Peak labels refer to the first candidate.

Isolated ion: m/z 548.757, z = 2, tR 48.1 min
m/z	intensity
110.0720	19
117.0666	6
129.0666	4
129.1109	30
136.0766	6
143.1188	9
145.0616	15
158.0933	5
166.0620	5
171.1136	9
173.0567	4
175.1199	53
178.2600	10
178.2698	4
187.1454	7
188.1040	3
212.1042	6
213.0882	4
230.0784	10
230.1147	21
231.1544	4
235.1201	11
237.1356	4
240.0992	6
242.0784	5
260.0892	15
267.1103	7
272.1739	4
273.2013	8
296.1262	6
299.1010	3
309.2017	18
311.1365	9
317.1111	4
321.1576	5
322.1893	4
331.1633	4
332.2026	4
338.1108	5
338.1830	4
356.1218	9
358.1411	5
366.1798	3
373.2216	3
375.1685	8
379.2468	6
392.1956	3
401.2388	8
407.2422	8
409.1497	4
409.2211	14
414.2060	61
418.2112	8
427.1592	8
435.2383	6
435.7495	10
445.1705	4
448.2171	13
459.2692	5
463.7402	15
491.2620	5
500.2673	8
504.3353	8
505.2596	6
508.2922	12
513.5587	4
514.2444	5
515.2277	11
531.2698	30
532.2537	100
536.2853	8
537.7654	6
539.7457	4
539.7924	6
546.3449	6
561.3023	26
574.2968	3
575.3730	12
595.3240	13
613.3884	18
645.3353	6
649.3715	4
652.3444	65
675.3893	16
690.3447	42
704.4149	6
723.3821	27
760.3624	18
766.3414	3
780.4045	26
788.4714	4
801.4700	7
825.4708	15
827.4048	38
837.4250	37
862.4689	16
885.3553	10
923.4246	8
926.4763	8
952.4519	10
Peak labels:
y1 +R: 175.1199
y2 +F: 322.1893
y3 +S: 409.2211
y4 +V: 508.2922
y5 +S: 595.3240
y6 +G: 652.3444
y7 +A: 723.3821
y8 +G: 780.4045
y9 +G: 837.4250
y10 +D: 952.4519
b2 +SG: 145.0616
b3 +D: 260.0892
b4 +G: 317.1111
b6 +GA: 445.1705
y1-NH3: 158.0933
y3-NH3: 392.1956
y4-NH3: 491.2620
b3-H2O: 242.0784
b4-H2O: 299.1010
b5-H2O: 356.1218
b6-H2O: 427.1592
a2: 117.0666
GDG internal: 230.0784
GSVS internal: 331.1633
Peptide call: SGDGGAGSVSFR - 0.99
Molecular formula: C44H69N15O18
Share of listed intensity explained: 29%
Bond coverage: 10 of 11
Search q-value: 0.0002
Further peaks fit a co-eluting peptide: GLVHELGSER (2+, m/z 548.79): b2 171.1136, b4 407.2422, y4 448.2171, b5 536.2853, y5 561.3023, b6 649.3715, y6 690.3447, y7 827.4048, y8 926.4763

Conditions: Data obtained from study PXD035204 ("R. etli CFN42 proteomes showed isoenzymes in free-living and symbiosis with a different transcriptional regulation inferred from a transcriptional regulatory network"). This sample is of Rhizobium etli CFN 42 origin. Experimental condition: strain: CFN42; material: bacteroids from root nodules; setting: symbiosis with Phaseolus vulgaris; time: 18 days post-inoculation. The proteins were cleaved with trypsin. Run on LTQ, fragmented with HCD.